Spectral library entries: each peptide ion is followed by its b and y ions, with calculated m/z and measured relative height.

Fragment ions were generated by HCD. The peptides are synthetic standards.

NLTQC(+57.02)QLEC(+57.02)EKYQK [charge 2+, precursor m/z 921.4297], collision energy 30
> m/z 147.1128 (13) y1
> m/z 228.1343 (57) b2
> m/z 275.1714 (17) y2
> m/z 329.1819 (20) b3
> m/z 438.2347 (37) y3
> m/z 566.3297 (27) y4
> m/z 617.2712 (7) b5
> m/z 693.3130 (17) y10++
> m/z 695.3723 (10) y5
> m/z 745.3298 (7) b6
> m/z 757.3423 (23) y11++
> m/z 807.8661 (100) y12++
> m/z 848.3769 (7) b13++
> m/z 855.4029 (43) y6
> m/z 858.4138 (10) b7
> m/z 864.4082 (20) y13++
> m/z 984.4455 (43) y7
> m/z 1097.5295 (37) y8
> m/z 1225.5881 (23) y9
> m/z 1385.6188 (50) y10
> m/z 1513.6774 (20) y11
> m/z 1614.7251 (20) y12

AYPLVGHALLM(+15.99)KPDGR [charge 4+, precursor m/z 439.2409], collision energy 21
> m/z 232.1404 (3) y2
> m/z 235.1077 (9) b2
> m/z 416.7209 (1) y7++
> m/z 437.2397 (5) y12+++
> m/z 437.5812 (3) b12+++
> m/z 444.2201 (3) y4
> m/z 473.2629 (1) y8++
> m/z 474.9344 (4) y13+++
> m/z 507.2853 (100) y14+++
> m/z 508.7815 (2) y9++
> m/z 605.8217 (5) y11++
> m/z 655.3559 (11) y12++
> m/z 655.8681 (8) b12++
> m/z 711.8979 (3) y13++

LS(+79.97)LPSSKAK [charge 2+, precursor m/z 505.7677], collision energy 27
> m/z 147.1128 (2) y1
> m/z 218.1499 (2) y2
> m/z 281.0897 (4) b2
> m/z 309.1845 (25) y6++
> m/z 365.7265 (7) y7++
> m/z 433.2769 (2) y4
> m/z 449.2257 (2) y8++
> m/z 520.3090 (6) y5
> m/z 617.3617 (100) y6
> m/z 730.4457 (8) y7
> m/z 897.4442 (2) y8

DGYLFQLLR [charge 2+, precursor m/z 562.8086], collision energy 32
> m/z 173.0557 (4) b2
> m/z 175.1190 (11) y1
> m/z 288.2030 (8) y2
> m/z 336.1190 (39) b3
> m/z 338.7107 (2) y5++
> m/z 401.2871 (11) y3
> m/z 449.2031 (4) b4
> m/z 529.3456 (31) y4
> m/z 676.4141 (100) y5
> m/z 789.4981 (65) y6
> m/z 952.5615 (4) y7

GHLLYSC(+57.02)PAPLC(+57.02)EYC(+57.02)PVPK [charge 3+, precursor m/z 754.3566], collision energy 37
> m/z 147.1128 (14) y1
> m/z 195.0876 (45) b2
> m/z 244.1656 (100) y2
> m/z 308.1717 (68) b3
> m/z 336.1792 (5) b6++
> m/z 343.2340 (2) y3
> m/z 416.1945 (2) b7++
> m/z 421.2558 (44) b4
> m/z 440.2867 (26) y4
> m/z 464.7209 (2) b8++
> m/z 548.7659 (2) b10++
> m/z 583.2726 (2) y9++
> m/z 584.3191 (37) b5
> m/z 600.3174 (17) y5
> m/z 631.7990 (7) y10++
> m/z 671.3511 (16) b6
> m/z 763.3807 (12) y6
> m/z 831.3818 (43) b7
> m/z 892.4233 (11) y7
> m/z 928.4346 (2) b8
> m/z 999.4717 (12) b9
> m/z 1052.4540 (23) y8
> m/z 1165.5381 (8) y9
> m/z 1262.5908 (34) y10
> m/z 1333.6279 (2) y11
> m/z 1430.6807 (3) y12

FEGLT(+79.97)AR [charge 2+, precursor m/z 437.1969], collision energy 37
> m/z 175.1190 (100) y1
> m/z 246.1561 (89) y2
> m/z 277.1183 (42) b2
> m/z 334.1397 (14) b3
> m/z 597.2756 (14) y5

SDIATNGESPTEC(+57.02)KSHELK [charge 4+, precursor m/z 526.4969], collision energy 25
> m/z 147.1128 (1) y1
> m/z 203.0663 (26) b2
> m/z 260.1969 (5) y2
> m/z 316.1503 (20) b3
> m/z 387.1874 (12) b4
> m/z 410.2045 (26) y10+++
> m/z 439.2152 (23) y11+++
> m/z 488.2351 (7) b5
> m/z 501.2366 (4) y13+++
> m/z 515.7529 (2) y8++
> m/z 539.2509 (5) y14+++
> m/z 566.2768 (8) y9++
> m/z 572.9334 (13) y15+++
> m/z 596.6125 (12) y16+++
> m/z 602.2780 (2) b6
> m/z 613.3304 (1) y5
> m/z 614.8032 (81) y10++
> m/z 634.3071 (8) y17+++
> m/z 658.3192 (100) y11++
> m/z 722.8405 (14) y12++
> m/z 751.3512 (37) y13++
> m/z 788.3421 (4) b8
> m/z 808.3727 (25) y14++
> m/z 858.8965 (16) y15++
> m/z 894.4150 (8) y16++

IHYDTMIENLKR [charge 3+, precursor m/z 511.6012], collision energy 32
> m/z 175.1190 (33) y1
> m/z 208.6526 (2) y3++
> m/z 251.1503 (62) b2
> m/z 265.6741 (10) y4++
> m/z 303.2139 (15) y2
> m/z 330.1954 (5) y5++
> m/z 386.7374 (10) y6++
> m/z 414.2136 (9) b3
> m/z 416.2980 (17) y3
> m/z 452.2577 (7) y7++
> m/z 502.7815 (17) y8++
> m/z 529.2405 (7) b4
> m/z 530.3409 (51) y4
> m/z 560.2950 (12) y9++
> m/z 630.2882 (21) b5
> m/z 641.8267 (33) y10++
> m/z 659.3835 (100) y5
> m/z 710.3561 (12) y11++
> m/z 761.3287 (33) b6
> m/z 772.4676 (54) y6
> m/z 874.4128 (5) b7
> m/z 903.5081 (14) y7
> m/z 1003.4553 (2) b8
> m/z 1004.5557 (14) y8
> m/z 1117.4983 (2) b9
> m/z 1119.5826 (9) y9
> m/z 1282.6460 (2) y10

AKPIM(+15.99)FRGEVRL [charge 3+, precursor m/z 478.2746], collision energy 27
> m/z 200.1394 (8) b2
> m/z 387.2714 (2) y3
> m/z 512.2739 (1) y8++
> m/z 568.8159 (2) y9++
> m/z 617.3423 (100) y10++